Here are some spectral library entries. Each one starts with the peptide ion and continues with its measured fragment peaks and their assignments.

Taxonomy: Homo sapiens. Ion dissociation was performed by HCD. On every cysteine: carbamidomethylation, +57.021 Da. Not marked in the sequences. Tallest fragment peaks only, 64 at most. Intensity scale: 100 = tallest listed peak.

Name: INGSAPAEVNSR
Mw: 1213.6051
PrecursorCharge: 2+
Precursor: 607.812
mz_array: [1101.54, 1066.49, 987.49, 969.48, 930.47, 843.44, 772.40, 755.37, 754.39, 675.35, 604.31, 475.26, 426.20, 425.22, 398.20, 397.21, 386.70, 380.19, 376.20, 363.17, 359.17, 354.18, 337.15, 336.17, 330.14, 327.17, 313.11, 312.13, 299.06, 298.14, 295.11, 294.12, 285.16, 285.12, 277.09, 267.15, 267.11, 262.15, 259.11, 241.09, 228.14, 225.04, 224.07, 223.08, 221.09, 211.11, 200.14, 198.09, 183.11, 175.12, 172.07, 169.10, 149.05, 141.10, 131.12, 129.10]
intensity_array: [2.7, 2.1, 23.2, 2.3, 7.8, 16.7, 100.0, 4.9, 1.0, 10.2, 7.9, 16.8, 2.1, 2.8, 3.3, 3.9, 4.1, 4.4, 4.2, 2.6, 2.1, 3.5, 5.0, 1.1, 3.5, 3.7, 5.5, 14.2, 1.9, 4.8, 12.5, 1.1, 4.0, 1.5, 2.4, 4.9, 2.9, 2.3, 1.9, 14.2, 8.3, 3.4, 4.9, 1.2, 5.5, 4.3, 1.0, 2.0, 6.4, 3.0, 5.2, 4.2, 1.2, 3.8, 1.2, 2.3]
annotation: ["y11", null, "y10", "y10-H2O", "y9", "y8", "y7", "y7-NH3", "y7-H2O", "y6", "y5", "y4", "b5-NH3", "b5-H2O", null, "internal PAEV", "y7^2", null, "y3", null, "y3-NH3", "b4-H2O", null, null, "internal NGSA", "internal SAPA", null, null, null, "internal PAE", null, null, "b3", null, null, "b3-H2O", null, "y2", "internal NGS", "internal NGS-H2O", "b2", null, null, null, null, "b2-NH3", "a2", null, null, "y1", "internal NG", "internal AP", null, "internal AP-CO", null, null]
Assignment confidence: secure